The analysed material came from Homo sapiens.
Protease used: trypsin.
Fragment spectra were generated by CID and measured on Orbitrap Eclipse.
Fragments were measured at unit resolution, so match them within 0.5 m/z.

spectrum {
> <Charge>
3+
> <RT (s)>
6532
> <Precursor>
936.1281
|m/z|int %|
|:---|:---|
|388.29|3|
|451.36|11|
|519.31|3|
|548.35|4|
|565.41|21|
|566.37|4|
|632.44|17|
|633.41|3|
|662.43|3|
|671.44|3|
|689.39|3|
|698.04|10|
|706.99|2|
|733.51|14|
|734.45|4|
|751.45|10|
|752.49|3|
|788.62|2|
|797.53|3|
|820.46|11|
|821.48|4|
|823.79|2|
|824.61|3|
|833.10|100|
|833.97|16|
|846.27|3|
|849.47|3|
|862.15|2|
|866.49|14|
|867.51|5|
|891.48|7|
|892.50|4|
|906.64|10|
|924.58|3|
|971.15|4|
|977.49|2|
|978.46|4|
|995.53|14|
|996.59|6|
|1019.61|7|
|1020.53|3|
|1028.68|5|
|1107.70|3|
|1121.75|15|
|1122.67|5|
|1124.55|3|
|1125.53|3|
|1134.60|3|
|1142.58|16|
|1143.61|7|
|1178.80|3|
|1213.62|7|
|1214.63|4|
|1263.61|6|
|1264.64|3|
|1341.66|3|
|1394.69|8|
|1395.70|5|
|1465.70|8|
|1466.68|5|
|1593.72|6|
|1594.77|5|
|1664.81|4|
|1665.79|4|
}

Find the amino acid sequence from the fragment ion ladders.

The 3+ precursor at m/z 936.1281 corresponds to a neutral mass of 2805.362 Da.

y series read C-terminus first; origin at water plus a proton (19.018):
y1 451.36: +432.34 = K(+304.21)
y2 565.41: +114.05 = N
y3 751.45: +186.04 = W
y4 866.49: +115.04 = D
y5 995.53: +129.04 = E
y6 1142.58: +147.05 = F
y7 1213.62: +71.04 = A
y8 1341.66: +128.04 = Q
Subtracting the last y ion from MH+: 1464.71 = a stretch of undetermined residues

b series read N-terminus first; origin at a proton (1.007):
b2 519.31: +518.30 = a gap consistent with D + V, or L/I + T, after taking off the terminal +304.21
b3 632.44: +113.13 = L/I
b4 689.39: +56.95 = G
b5 820.46: +131.07 = M
b6 891.48: +71.02 = A
b7 1019.61: +128.13 = Q
b8 1134.60: +114.99 = D
b9 1263.61: +129.01 = E
b10 1394.69: +131.08 = M
b11 1465.70: +71.01 = A
b12 1593.72: +128.02 = Q
b13 1664.81: +71.09 = A

That gives [518.30 Da]LGMAQDEMAQAFEDWNK[TMTpro]; these steps do not settle the rest. Each L may be isoleucine.

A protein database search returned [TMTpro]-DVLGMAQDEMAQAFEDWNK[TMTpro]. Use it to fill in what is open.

- [TMTpro]-DV: calculated 518.303, observed 518.30
Its calculated mass is 2805.360 Da, and the precursor gives 2805.362.

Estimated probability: 0.99
Fragment assignments: 451.36 is y1, 519.31 is b2, 548.35 is y2-NH3, 565.41 is y2, 566.37 is y2 iso1, 632.44 is b3, 633.41 is b3 iso1, 689.39 is b4, 698.04 is b10(2+) or y9-H2O(2+), 706.99 is y9(2+), 733.51 is b11(2+) or y3-H2O, 751.45 is y3, 752.49 is y3 iso1, 797.53 is b12(2+), 820.46 is b5, 821.48 is b5 iso1, 833.10 is b13(2+), 849.47 is y4-NH3, 866.49 is y4, 867.51 is y4 iso1, 891.48 is b6, 892.50 is b6 iso1, 906.64 is b14(2+), 971.15 is b15(2+), 977.49 is y5-H2O, 978.46 is y5-NH3, 995.53 is y5, 996.59 is y5 iso1, 1019.61 is b7, 1020.53 is b7 iso1, 1028.68 is b16(2+), 1121.75 is b17(2+), 1124.55 is y6-H2O, 1134.60 is b8, 1142.58 is y6, 1143.61 is y6 iso1, 1213.62 is y7, 1214.63 is y7 iso1, 1263.61 is b9, 1264.64 is b9 iso1, 1341.66 is y8, 1394.69 is b10, 1465.70 is b11, 1466.68 is b11 iso1, 1593.72 is b12, 1594.77 is b12 iso1, 1664.81 is b13, 1665.79 is b13 iso1